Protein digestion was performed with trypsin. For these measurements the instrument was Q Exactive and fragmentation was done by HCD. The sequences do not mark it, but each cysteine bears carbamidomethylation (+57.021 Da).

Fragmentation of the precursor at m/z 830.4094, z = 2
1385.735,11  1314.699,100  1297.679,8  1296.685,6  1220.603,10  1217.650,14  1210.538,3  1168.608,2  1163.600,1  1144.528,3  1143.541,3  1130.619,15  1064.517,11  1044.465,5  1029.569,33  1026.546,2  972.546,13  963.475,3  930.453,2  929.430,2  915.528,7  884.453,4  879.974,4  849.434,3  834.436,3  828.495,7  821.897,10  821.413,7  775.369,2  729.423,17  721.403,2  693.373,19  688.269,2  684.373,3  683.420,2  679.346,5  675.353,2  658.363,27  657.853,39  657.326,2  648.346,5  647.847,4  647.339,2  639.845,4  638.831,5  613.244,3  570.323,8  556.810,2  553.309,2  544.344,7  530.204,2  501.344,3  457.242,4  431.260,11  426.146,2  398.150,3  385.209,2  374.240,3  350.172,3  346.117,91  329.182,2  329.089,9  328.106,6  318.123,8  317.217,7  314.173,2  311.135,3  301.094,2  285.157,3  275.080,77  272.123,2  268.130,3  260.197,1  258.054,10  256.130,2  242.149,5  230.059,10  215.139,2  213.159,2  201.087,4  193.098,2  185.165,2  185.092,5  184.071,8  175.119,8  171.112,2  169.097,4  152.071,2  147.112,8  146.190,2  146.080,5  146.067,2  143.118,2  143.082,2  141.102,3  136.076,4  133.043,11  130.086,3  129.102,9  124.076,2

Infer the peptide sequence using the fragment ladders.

The precursor, m/z 830.4094 with charge state 2+, has neutral mass 1658.804 Da.

y series, C-terminal end first, starting from the mass of water plus a proton (19.018):
y1 147.112: +128.094 = K
y2 260.197: +113.085 = L/I
y3 317.217: +57.020 = G
y4 431.260: +114.043 = N
y5 544.344: +113.084 = L/I
y7 729.423: +185.079 = a gap, perhaps A + N, or G + Q
y8 828.495: +99.072 = V
y9 915.528: +87.033 = S
y10 972.546: +57.018 = G
y11 1029.569: +57.023 = G
y12 1130.619: +101.050 = T
y13 1217.650: +87.031 = S
y14 1314.699: +97.049 = P
y15 1385.735: +71.036 = A
Beyond the last y ion, up to the whole peptide (MH+): 274.08 = a gap, perhaps C(+57.02) + N

b ions in order from the N-terminus, measured from a proton (1.007):
b2 275.080: +274.073 = a gap, perhaps C(+57.02) + N
b3 346.117: +71.037 = A
b5 530.204: +184.087 = a gap, perhaps P + S
b7 688.269: +158.065 = a gap, perhaps A + S, or G + T

Putting the steps together: (274.073 Da)APSTGGSV(185.079 Da)LNGLK. This is not a full sequence. Leu and Ile weigh the same, so both are written L.

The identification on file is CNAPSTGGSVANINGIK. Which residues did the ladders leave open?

274.073: C[Carbamidomethyl]N, 274.074 by calculation
185.079: AN, 185.080 by calculation
Peptide mass: 1658.805 Da (calculated).

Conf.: 99%
Fragment assignments: y14 1314.70, b3 346.12, b2 275.08, y14++ 657.85, y11 1029.57, y15++ 693.37, y7 729.42, y12 1130.62, y13 1217.65, y10 972.55, a1 133.04, y15 1385.74, y4 431.26, b2-NH3 258.05, p-NH3++ 821.90, b3-NH3 329.09, y1-H2O 129.10, y14-NH3 1297.68, a3 318.12, y1 147.11, y9 915.53, y3 317.22, y8 828.50, y5 544.34, y14-H2O 1296.69, b3-H2O 328.11, internal-PS 185.09, internal-AP 169.10, internal-VAN 285.16, y15-H2O++ 684.37, b6-H2O 613.24, internal-AP-CO 141.10, y1-NH3 130.09, internal-VA 171.11, b4-NH3 426.15, y12-H2O++ 556.81, internal-APS 256.13, b7 688.27, internal-VA-CO 143.12, b5 530.20, y2 260.20